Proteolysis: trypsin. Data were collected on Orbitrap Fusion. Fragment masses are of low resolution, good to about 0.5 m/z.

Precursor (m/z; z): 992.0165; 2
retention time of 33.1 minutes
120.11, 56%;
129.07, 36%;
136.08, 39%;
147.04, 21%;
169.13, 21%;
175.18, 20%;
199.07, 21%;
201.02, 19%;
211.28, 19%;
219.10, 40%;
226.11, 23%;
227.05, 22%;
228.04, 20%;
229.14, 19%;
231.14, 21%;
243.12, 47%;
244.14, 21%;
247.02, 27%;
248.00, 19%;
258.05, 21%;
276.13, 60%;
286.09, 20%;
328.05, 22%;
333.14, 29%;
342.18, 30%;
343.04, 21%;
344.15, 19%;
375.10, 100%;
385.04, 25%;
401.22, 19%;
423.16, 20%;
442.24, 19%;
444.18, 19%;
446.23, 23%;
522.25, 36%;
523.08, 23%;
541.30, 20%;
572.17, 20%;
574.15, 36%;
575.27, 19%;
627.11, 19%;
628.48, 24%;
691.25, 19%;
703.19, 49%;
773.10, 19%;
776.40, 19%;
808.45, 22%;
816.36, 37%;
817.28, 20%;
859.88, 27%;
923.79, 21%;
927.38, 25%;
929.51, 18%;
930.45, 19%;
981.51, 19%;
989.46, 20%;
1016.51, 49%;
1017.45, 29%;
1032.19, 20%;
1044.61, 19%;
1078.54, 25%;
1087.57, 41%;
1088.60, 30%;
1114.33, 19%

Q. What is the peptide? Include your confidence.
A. VFQFMNEASLIELQSVK
Certainty: confident

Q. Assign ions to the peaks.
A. [(120.11, "imm F"), (129.07, "y1-18"), (147.04, "y1"), (219.10, "a2"), (247.02, "b2"), (333.14, "y3"), (375.10, "b3"), (444.18, "y4-17"), (522.25, "b4"), (574.15, "y5"), (703.19, "y6"), (816.36, "y7"), (817.28, "y7 isotope"), (929.51, "y8"), (1016.51, "y9"), (1017.45, "y9 isotope"), (1087.57, "y10"), (1088.60, "y10 isotope")]